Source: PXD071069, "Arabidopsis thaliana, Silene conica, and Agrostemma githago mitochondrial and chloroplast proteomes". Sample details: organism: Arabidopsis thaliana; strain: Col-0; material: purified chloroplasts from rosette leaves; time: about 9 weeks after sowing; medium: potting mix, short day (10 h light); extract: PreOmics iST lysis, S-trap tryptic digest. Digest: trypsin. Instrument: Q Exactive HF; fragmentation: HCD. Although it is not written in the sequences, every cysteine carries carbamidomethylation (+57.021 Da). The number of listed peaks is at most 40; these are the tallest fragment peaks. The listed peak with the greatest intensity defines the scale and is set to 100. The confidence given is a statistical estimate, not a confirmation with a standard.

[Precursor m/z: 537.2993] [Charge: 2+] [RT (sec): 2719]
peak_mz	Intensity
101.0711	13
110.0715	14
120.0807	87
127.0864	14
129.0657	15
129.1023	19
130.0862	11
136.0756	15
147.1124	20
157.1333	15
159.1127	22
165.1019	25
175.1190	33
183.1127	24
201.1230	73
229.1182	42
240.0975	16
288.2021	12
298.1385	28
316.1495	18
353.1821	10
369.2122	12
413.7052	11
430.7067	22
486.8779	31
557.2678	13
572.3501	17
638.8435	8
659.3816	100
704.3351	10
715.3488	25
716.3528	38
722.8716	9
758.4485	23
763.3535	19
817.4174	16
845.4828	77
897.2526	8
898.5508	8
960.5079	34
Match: LDSVSNVAIR - 0.99
Calculated mass: 1072.5877 Da; Precursor mass error: -3.4 ppm; Intensity explained: 46%; Residues the ladder does not order: N6-A8
Fragment assignments: {"175.1190": "y1", "288.2021": "y2", "572.3501": "y5", "659.3816": "y6", "758.4485": "y7", "845.4828": "y8", "960.5079": "y9", "229.1182": "b2", "316.1495": "b3", "298.1385": "b3-H2O", "201.1230": "a2"}